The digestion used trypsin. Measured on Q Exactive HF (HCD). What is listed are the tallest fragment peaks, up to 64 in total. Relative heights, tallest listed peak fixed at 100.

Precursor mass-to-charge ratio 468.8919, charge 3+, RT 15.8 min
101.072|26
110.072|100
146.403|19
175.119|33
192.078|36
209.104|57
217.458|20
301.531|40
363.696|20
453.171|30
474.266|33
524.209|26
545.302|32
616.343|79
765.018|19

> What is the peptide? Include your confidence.
AHDEAHQAAAVER
Reliability: confident, 99%

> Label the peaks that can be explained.
110.072 -> immonium H; 616.343 -> y6; 209.104 -> b2; 175.119 -> y1; 474.266 -> y4; 545.302 -> y5; 453.171 -> b4; 101.072 -> immonium Q; 524.209 -> b5; 363.696 -> y7-H2O 2+